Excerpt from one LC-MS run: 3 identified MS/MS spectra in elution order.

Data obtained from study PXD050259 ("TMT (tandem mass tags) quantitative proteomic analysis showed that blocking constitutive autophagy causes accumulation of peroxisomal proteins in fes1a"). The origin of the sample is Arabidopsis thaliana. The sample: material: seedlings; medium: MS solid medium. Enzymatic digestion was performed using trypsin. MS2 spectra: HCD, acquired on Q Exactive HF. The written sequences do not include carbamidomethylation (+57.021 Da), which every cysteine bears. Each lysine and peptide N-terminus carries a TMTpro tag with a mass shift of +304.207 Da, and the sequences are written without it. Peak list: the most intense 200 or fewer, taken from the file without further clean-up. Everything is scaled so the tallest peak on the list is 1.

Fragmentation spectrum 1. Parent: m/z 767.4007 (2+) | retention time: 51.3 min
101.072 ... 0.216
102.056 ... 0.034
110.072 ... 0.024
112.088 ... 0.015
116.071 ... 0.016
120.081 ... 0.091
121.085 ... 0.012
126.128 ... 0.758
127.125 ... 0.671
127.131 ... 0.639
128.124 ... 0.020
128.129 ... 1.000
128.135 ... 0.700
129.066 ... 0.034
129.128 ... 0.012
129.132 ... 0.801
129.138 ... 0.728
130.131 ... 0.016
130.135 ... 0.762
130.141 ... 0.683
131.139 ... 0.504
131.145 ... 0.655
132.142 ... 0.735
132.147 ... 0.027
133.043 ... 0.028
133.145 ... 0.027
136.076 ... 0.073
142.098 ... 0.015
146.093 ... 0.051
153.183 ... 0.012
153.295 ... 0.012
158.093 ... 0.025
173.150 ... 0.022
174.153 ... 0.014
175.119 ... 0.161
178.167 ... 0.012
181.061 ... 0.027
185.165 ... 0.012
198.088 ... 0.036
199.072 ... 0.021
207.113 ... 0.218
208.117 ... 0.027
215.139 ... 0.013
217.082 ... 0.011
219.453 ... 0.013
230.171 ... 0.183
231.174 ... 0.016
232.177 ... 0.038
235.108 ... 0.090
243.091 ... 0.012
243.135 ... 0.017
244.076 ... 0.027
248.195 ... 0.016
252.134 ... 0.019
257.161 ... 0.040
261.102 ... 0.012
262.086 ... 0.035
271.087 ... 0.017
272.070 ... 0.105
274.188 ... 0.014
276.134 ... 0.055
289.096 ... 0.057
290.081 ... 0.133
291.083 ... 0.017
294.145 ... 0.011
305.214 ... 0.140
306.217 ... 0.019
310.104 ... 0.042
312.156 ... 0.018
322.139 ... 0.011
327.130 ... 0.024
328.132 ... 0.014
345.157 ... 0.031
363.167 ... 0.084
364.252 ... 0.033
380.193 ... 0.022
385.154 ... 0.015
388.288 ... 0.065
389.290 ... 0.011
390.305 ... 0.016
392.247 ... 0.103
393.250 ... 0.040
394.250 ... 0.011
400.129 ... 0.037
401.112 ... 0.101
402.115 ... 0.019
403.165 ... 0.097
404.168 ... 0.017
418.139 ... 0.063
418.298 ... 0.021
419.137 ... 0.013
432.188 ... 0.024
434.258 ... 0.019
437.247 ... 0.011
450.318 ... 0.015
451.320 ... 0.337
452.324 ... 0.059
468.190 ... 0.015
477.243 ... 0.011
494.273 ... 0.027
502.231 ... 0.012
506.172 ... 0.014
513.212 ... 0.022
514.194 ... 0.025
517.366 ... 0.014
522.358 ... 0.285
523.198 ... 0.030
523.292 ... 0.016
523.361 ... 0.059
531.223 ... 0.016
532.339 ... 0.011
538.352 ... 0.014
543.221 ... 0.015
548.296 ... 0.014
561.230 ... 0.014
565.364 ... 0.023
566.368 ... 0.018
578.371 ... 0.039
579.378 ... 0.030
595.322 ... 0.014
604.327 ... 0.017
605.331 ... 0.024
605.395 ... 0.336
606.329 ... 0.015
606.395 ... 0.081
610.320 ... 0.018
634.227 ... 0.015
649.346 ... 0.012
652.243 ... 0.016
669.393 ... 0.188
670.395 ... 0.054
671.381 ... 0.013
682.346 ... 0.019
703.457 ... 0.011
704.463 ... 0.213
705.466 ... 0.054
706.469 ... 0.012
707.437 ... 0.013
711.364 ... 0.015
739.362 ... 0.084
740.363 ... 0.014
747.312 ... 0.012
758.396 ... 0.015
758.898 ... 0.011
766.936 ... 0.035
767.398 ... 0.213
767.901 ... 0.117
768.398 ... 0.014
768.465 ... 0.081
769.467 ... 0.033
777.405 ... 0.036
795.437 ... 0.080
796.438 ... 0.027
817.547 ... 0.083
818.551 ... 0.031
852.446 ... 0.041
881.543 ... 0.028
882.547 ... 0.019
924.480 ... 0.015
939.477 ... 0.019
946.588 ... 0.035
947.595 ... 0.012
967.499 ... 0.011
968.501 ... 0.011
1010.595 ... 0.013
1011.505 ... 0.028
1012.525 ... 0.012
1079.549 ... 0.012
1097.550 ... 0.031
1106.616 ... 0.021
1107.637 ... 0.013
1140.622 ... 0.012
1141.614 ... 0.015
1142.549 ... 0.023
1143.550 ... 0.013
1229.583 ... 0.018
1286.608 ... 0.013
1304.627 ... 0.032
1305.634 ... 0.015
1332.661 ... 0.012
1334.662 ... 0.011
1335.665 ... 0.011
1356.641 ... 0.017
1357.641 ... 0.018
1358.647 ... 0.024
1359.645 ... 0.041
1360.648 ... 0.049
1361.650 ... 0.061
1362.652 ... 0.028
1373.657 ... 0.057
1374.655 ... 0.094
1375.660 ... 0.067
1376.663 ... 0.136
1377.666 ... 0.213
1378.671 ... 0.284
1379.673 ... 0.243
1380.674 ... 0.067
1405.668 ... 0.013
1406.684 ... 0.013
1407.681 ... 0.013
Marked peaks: y1 +R at 175.119 | y2 +V at 274.188 | y3 +Y at 437.247 | y4 +G at 494.273 | y5 +T at 595.322 | y6 +S at 682.346 | y7 +L at 795.437 | y8 +E at 924.480 | y9 +S at 1011.505 | y10 +M at 1142.549 | b1 +S at 392.247 | b2 +M at 523.292 | b3 +S at 610.320 | b4 +E at 739.362 | b5 +L at 852.446 | b6 +S at 939.477 | b8 +TG at 1097.550 | y1-NH3 at 158.093 | y2-NH3 at 257.161 | y4-NH3 at 477.243 | a1 at 364.252 | a4 at 711.364 | precursor-H2O++ at 758.396 | precursor++ at 767.398 | immonium E at 102.056 | immonium R-NH3 at 112.088 | immonium Y at 136.076 | whole tag at 305.214 | reporter ion at 126.128 | reporter ion at 127.125 | reporter ion at 127.131 | reporter ion at 128.124 | reporter ion at 128.129 | reporter ion at 128.135 | reporter ion at 129.128 | reporter ion at 129.132 | reporter ion at 129.138 | reporter ion at 130.131 | reporter ion at 130.135 | reporter ion at 130.141 | reporter ion at 131.139 | reporter ion at 131.145 | reporter ion at 132.142 | reporter ion at 132.147 | reporter ion at 133.145 | whole tag isotope at 306.217 | b1 isotope at 393.250 | b1 2nd isotope at 394.250 | b4 isotope at 740.363 | precursor-H2O++ isotope at 758.898 | precursor++ isotope at 767.901 | precursor++ 2nd isotope at 768.398 | y7 isotope at 796.438 | y10 isotope at 1143.550
Assignment: SMSELSTGYVR [strong]
Monoisotopic mass: 1532.7829 Da
Neutral mass: 1532.787 Da

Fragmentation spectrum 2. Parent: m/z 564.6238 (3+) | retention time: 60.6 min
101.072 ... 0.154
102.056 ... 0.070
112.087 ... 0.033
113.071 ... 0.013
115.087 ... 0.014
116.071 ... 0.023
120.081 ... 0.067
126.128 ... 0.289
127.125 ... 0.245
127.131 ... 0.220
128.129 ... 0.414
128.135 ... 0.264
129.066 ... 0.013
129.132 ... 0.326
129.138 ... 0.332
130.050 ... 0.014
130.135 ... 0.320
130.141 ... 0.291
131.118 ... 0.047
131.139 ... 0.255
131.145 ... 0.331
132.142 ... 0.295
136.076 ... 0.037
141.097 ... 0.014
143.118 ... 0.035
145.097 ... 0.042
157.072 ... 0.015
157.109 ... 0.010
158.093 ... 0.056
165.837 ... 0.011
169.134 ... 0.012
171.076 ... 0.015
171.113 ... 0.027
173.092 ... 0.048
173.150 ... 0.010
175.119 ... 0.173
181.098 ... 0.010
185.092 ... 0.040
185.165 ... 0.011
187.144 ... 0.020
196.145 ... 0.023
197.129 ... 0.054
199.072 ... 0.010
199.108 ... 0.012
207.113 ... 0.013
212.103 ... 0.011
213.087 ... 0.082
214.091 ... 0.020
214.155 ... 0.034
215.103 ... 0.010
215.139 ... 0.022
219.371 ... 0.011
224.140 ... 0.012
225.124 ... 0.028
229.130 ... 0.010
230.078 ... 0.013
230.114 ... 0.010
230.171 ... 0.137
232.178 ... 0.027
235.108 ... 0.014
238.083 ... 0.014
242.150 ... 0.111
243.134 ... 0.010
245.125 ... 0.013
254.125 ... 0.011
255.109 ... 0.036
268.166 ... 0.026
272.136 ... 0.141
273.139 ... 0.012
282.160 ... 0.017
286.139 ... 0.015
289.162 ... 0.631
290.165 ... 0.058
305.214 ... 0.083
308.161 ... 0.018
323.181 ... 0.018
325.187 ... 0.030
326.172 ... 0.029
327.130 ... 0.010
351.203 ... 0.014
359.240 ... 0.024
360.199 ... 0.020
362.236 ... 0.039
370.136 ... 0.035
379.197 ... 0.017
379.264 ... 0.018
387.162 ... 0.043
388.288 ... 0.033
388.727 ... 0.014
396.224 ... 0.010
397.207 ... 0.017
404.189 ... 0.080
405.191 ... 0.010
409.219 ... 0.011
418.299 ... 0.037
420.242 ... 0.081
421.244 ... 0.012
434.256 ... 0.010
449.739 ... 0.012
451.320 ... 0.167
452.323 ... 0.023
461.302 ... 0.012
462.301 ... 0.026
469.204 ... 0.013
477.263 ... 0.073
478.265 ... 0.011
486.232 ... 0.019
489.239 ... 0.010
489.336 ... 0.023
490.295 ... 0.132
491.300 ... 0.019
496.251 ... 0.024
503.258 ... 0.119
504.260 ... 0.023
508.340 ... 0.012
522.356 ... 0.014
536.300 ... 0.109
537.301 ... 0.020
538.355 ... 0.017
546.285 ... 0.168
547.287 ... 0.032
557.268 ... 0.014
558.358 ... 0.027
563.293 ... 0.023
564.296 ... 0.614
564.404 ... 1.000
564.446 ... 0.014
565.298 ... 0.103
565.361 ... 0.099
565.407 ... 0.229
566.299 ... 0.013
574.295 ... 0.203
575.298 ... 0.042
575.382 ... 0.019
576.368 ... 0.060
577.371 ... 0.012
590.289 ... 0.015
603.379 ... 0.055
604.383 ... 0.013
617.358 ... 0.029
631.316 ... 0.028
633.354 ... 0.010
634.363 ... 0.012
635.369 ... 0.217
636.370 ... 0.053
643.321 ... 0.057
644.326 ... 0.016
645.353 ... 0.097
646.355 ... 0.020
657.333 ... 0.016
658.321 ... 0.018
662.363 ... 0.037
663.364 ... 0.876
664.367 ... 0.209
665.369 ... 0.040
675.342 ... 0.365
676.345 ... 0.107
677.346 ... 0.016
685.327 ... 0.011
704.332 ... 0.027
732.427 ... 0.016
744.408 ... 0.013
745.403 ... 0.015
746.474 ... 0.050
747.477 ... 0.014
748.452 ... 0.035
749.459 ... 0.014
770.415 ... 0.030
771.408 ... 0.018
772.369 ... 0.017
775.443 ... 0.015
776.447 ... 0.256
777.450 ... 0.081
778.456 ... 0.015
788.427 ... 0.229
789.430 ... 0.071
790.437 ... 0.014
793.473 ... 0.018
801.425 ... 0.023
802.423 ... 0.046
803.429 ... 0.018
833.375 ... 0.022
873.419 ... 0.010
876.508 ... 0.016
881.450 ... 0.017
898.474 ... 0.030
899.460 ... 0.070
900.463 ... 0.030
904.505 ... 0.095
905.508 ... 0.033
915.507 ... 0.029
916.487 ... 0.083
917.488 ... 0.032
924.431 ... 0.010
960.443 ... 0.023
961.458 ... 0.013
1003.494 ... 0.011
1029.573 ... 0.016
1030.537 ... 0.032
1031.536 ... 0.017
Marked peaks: y1 +R at 175.119 | y3 +FS at 409.219 | y4 +S at 496.251 | y5 +F at 643.321 | y6 +E at 772.369 | y7 +T at 873.419 | y8 +S at 960.443 | b1 +G at 362.236 | b2 +Q at 490.295 | b3 +L at 603.379 | b4 +E at 732.427 | y1-H2O at 157.109 | y1-NH3 at 158.093 | y2-NH3 at 245.125 | b5-NH3 at 802.423 | a2 at 462.301 | a3 at 575.382 | immonium Q at 101.072 | immonium E at 102.056 | immonium R-NH3 at 112.087 | immonium F at 120.081 | whole tag at 305.214 | reporter ion at 126.128 | reporter ion at 127.125 | reporter ion at 127.131 | reporter ion at 128.129 | reporter ion at 128.135 | reporter ion at 129.132 | reporter ion at 129.138 | reporter ion at 130.135 | reporter ion at 130.141 | reporter ion at 131.139 | reporter ion at 131.145 | reporter ion at 132.142 | b2 isotope at 491.300 | b3 isotope at 604.383 | y5 isotope at 644.326 | b5-NH3 isotope at 803.429
Assignment: GQLESTEFSFSR [strong]
Monoisotopic mass: 1690.8487 Da
Neutral mass: 1690.850 Da
Looks chimeric with: DGSVLQLTAVDNR, charge 3, m/z 564.65; its peaks: y2 at 289.162 | y3 at 404.189 | b2 at 477.263 | y4 at 503.258 | b3 at 564.296 | y5 at 574.295 | b4 at 663.364 | y6 at 675.342 | b5 at 776.447 | y7 at 788.427 | b6 at 904.505 | y8 at 916.487 | y9 at 1029.573

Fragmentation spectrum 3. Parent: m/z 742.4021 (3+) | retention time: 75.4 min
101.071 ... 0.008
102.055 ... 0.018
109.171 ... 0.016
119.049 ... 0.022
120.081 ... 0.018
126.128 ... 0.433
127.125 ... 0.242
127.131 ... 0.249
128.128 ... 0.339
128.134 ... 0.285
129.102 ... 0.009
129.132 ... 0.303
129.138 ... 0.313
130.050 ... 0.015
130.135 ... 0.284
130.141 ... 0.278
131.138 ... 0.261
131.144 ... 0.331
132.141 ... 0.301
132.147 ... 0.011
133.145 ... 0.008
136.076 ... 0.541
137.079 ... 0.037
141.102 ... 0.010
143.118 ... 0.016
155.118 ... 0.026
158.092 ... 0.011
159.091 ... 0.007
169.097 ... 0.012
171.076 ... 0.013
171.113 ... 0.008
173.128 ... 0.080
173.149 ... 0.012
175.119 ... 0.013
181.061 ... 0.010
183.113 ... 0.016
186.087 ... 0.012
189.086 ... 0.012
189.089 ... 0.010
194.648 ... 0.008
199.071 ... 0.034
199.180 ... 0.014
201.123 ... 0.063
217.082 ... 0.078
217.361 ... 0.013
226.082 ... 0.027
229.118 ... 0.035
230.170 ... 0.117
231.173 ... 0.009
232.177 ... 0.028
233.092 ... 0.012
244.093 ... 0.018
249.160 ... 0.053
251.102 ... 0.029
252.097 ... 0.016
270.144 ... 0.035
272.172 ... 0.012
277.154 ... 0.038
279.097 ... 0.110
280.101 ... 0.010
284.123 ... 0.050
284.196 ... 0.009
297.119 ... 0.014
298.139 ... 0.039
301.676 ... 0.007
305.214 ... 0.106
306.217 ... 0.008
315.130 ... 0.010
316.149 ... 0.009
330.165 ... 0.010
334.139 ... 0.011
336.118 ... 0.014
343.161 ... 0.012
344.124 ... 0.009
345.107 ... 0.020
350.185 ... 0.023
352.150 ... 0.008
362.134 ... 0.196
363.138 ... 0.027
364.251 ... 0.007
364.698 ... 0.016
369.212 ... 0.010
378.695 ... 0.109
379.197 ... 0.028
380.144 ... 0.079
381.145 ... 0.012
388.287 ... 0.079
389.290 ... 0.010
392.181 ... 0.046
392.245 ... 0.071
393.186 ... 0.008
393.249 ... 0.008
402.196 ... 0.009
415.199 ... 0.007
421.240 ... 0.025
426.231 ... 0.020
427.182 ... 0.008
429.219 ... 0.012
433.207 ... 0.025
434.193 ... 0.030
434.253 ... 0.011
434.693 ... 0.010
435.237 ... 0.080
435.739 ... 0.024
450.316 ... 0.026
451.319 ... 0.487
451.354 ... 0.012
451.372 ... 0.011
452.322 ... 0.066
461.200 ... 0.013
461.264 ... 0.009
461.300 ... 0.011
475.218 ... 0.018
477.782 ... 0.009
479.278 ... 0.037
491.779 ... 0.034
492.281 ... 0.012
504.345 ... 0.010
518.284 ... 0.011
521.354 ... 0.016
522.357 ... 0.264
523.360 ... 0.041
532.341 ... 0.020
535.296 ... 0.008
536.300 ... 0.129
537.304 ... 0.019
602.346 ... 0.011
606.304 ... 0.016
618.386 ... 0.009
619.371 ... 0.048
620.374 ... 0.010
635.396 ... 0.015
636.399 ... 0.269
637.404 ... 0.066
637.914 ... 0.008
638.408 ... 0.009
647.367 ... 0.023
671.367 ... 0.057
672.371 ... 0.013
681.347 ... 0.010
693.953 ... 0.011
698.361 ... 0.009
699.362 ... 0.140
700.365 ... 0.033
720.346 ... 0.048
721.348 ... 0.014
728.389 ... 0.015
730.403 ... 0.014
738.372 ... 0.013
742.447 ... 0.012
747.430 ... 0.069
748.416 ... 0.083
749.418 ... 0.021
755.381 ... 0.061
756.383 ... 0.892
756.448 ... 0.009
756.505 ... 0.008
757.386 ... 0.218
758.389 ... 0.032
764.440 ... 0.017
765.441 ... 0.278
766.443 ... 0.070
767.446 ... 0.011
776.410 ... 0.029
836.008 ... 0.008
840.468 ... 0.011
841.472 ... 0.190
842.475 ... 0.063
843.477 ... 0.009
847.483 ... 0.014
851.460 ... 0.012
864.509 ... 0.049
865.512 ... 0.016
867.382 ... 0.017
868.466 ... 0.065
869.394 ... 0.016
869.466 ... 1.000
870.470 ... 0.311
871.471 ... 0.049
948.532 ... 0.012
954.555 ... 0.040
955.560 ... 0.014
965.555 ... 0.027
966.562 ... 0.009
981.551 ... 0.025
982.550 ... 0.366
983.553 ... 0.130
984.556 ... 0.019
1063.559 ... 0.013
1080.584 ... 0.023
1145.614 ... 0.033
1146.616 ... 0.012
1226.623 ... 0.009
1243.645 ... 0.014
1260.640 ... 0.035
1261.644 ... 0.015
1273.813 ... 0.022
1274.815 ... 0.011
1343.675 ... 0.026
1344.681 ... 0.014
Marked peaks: y1 +K at 451.319 | y2 +A at 522.357 | y3 +N at 636.399 | y4 +E at 765.441 | y5 +V at 864.509 | y6 +T at 965.555 | y7 +D at 1080.584 | y8 +Y at 1243.645 | b1 +S at 392.245 | b2 +S at 479.278 | b3 +G at 536.300 | b4 +Y at 699.362 | b5 +G at 756.383 | b6 +L at 869.466 | b7 +I at 982.550 | b8 +Y at 1145.614 | b9 +D at 1260.640 | y2-H2O at 504.345 | y3-H2O at 618.386 | y3-NH3 at 619.371 | y4-H2O at 747.430 | y4-NH3 at 748.416 | y5-NH3 at 847.483 | y6-NH3 at 948.532 | y7-NH3 at 1063.559 | y8-NH3 at 1226.623 | b2-H2O at 461.264 | b3-H2O at 518.284 | b4-H2O at 681.347 | b5-H2O at 738.372 | b6-H2O at 851.460 | b10-H2O at 1343.675 | a1 at 364.251 | a4 at 671.367 | a5 at 728.389 | a6 at 841.472 | a7 at 954.555 | internal-GL-CO at 143.118 | internal-NA-CO at 158.092 | internal-GL at 171.113 | internal-TV-CO at 173.128 | internal-TV-H2O at 183.113 | internal-NA at 186.087 | internal-DT-CO at 189.086 | internal-DT-H2O at 199.071 | internal-TV at 201.123 | internal-DT at 217.082 | internal-EN-H2O at 226.082 | internal-VE at 229.118 | internal-EN at 244.093 | internal-IY-CO at 249.160 | internal-YD-CO at 251.102 | internal-IY at 277.154 | internal-YD at 279.097 | internal-GLI at 284.196 | internal-ENA-H2O at 297.119 | internal-DTV-H2O at 298.139 | internal-ENA at 315.130 | internal-DTV at 316.149 | internal-TVE at 330.165 | internal-VEN at 343.161 | internal-YDT-H2O at 362.134 | internal-YDT at 380.144 | internal-IYD at 392.181 | immonium E at 102.055 | immonium Y at 136.076 | whole tag at 305.214 | reporter ion at 126.128 | reporter ion at 127.125 | reporter ion at 127.131 | reporter ion at 128.128 | reporter ion at 128.134 | reporter ion at 129.132 | reporter ion at 129.138 | reporter ion at 130.135 | reporter ion at 130.141 | reporter ion at 131.138 | reporter ion at 131.144 | reporter ion at 132.141 | reporter ion at 132.147 | reporter ion at 133.145 | immonium Y isotope at 137.079 | internal-YD isotope at 280.101 | whole tag isotope at 306.217 | internal-YDT-H2O isotope at 363.138 | internal-YDT isotope at 381.145 | internal-IYD isotope at 393.186 | b1 isotope at 393.249 | y1 isotope at 452.322 | y2 isotope at 523.360 | b3 isotope at 537.304 | y3-NH3 isotope at 620.374 | y3 isotope at 637.404 | y3 2nd isotope at 638.408 | a4 isotope at 672.371 | b4 isotope at 700.365 | y4-NH3 isotope at 749.418 | b5 isotope at 757.386 | b5 2nd isotope at 758.389 | y4 isotope at 766.443 | y4 2nd isotope at 767.446 | a6 isotope at 842.475 | a6 2nd isotope at 843.477 | y5 isotope at 865.512 | b6 isotope at 870.470 | b6 2nd isotope at 871.471 | a7 isotope at 955.560 | y6 isotope at 966.562 | b7 isotope at 983.553 | b7 2nd isotope at 984.556 | b8 isotope at 1146.616 | b9 isotope at 1261.644 | b10-H2O isotope at 1344.681
Assignment: SSGYGLIYDTVENAK [very strong]
Monoisotopic mass: 2224.1873 Da
Neutral mass: 2224.184 Da